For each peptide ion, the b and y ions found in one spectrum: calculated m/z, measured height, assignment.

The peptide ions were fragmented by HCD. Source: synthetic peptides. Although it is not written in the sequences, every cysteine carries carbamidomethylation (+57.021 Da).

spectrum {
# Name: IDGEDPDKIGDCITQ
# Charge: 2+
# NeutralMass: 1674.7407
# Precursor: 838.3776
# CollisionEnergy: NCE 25
| m/z | RelativeIntensity | Ion |
| ----- | ----- | ----- |
| 248.124 | 100 | y2 |
| 147.076 | 42 | y1 |
| 1146.546 | 37 | y10 |
| 1428.631 | 36 | b13 |
| 530.209 | 34 | b5 |
| 983.468 | 21 | b9 |
| 765.343 | 20 | b14(2+) |
| 1315.547 | 16 | b12 |
| 658.277 | 14 | b12(2+) |
| 1155.516 | 12 | b11 |
| 1529.679 | 11 | b14 |
| 229.118 | 10 | b2 |
| 1261.573 | 10 | y11 |
| 870.384 | 10 | b8 |
| 806.371 | 8 | y7 |
| 415.182 | 7 | b4 |
| 714.819 | 6 | b13(2+) |
| 742.289 | 6 | b7 |
| 286.140 | 5 | b3 |
| 1040.490 | 5 | b10 |
| 693.287 | 5 | y6 |
| 361.208 | 4 | y3 |
| 724.322 | 4 | y13(2+) |
| 521.239 | 3 | y4 |
| 1447.637 | 3 | y13 |
| 934.466 | 3 | y8 |
| 1562.664 | 3 | y14 |
| 573.777 | 3 | y10(2+) |
| 1049.493 | 2 | y9 |
| 781.836 | 2 | y14(2+) |
| 1390.615 | 2 | y12 |
| 578.262 | 2 | b11(2+) |
| 636.266 | 1 | y5 |
}

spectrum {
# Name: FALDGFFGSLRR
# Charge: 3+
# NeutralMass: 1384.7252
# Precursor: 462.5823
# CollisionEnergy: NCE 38
| m/z | RelativeIntensity | Ion |
| ----- | ----- | ----- |
| 470.262 | 100 | y8(2+) |
| 175.119 | 29 | y1 |
| 527.775 | 27 | y9(2+) |
| 584.317 | 27 | y10(2+) |
| 219.113 | 21 | b2 |
| 619.836 | 17 | y11(2+) |
| 368.217 | 11 | y6(2+) |
| 588.358 | 9 | y5 |
| 735.426 | 7 | y6 |
| 441.751 | 6 | y7(2+) |
| 294.682 | 4 | y5(2+) |
| 939.516 | 2 | y8 |
| 1054.543 | 2 | y9 |
| 531.336 | 1 | y4 |
| 331.220 | 1 | y2 |
| 882.494 | 1 | y7 |
| 266.172 | 1 | y4(2+) |
| 444.304 | 1 | y3 |
| 222.656 | 1 | y3(2+) |
}

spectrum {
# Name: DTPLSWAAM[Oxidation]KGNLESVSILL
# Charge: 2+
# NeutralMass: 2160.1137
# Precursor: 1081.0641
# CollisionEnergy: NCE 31
| m/z | RelativeIntensity | Ion |
| ----- | ----- | ----- |
| 701.345 | 100 | b13(2+) |
| 765.867 | 76 | b14(2+) |
| 644.803 | 55 | b12(2+) |
| 245.186 | 51 | y2 |
| 809.383 | 41 | b15(2+) |
| 427.219 | 34 | b4 |
| 771.367 | 30 | b7 |
| 902.433 | 30 | b17(2+) |
| 514.251 | 25 | b5 |
| 842.404 | 24 | b8 |
| 700.330 | 20 | b6 |
| 1288.599 | 17 | b12 |
| 314.135 | 13 | b3 |
| 1401.683 | 13 | b13 |
| 989.440 | 11 | b9 |
| 587.782 | 9 | b11(2+) |
| 217.082 | 9 | b2 |
| 1174.556 | 8 | b11 |
| 958.975 | 7 | b18(2+) |
| 445.302 | 7 | y4 |
| 1117.535 | 6 | b10 |
| 858.917 | 6 | b16(2+) |
| 358.270 | 6 | y3 |
| 1390.761 | 5 | y13 |
| 1530.726 | 4 | b14 |
}

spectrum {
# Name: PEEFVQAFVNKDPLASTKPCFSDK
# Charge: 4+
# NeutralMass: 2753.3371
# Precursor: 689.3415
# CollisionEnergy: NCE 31
| m/z | RelativeIntensity | Ion |
| ----- | ----- | ----- |
| 753.324 | 100 | y6 |
| 675.840 | 63 | y12(2+) |
| 227.103 | 53 | b2 |
| 801.378 | 45 | b7 |
| 854.422 | 41 | y15(2+) |
| 356.145 | 39 | b3 |
| 843.421 | 33 | y22(3+) |
| 843.430 | 33 | b15(2+) |
| 602.282 | 31 | b5 |
| 702.843 | 30 | b12(2+) |
| 503.214 | 29 | b4 |
| 1069.498 | 25 | y9 |
| 730.341 | 25 | b6 |
| 733.353 | 24 | y13(2+) |
| 751.370 | 24 | b13(2+) |
| 751.384 | 24 | y20(3+) |
| 903.956 | 23 | y16(2+) |
| 147.113 | 23 | y1 |
| 977.491 | 20 | y17(2+) |
| 886.435 | 19 | y23(3+) |
| 797.401 | 19 | y14(2+) |
| 1140.535 | 18 | y10 |
| 881.419 | 18 | y7 |
| 1350.672 | 17 | y12 |
| 1013.009 | 16 | y18(2+) |
| 800.407 | 15 | y21(3+) |
| 948.446 | 14 | b8 |
| 627.313 | 13 | y11(2+) |
| 570.771 | 13 | y10(2+) |
| 535.253 | 12 | y9(2+) |
| 718.361 | 11 | y19(3+) |
| 377.165 | 11 | y6(2+) |
| 1077.038 | 10 | y19(2+) |
| 982.466 | 9 | y8 |
| 651.996 | 9 | y17(3+) |
| 349.172 | 9 | y3 |
| 262.140 | 8 | y2 |
| 441.213 | 8 | y7(2+) |
| 496.240 | 8 | y4 |
| 1465.699 | 8 | y13 |
| 602.973 | 7 | y16(3+) |
| 645.330 | 6 | b11(2+) |
| 1047.515 | 6 | b9 |
| 569.951 | 5 | y15(3+) |
| 491.737 | 3 | y8(2+) |
}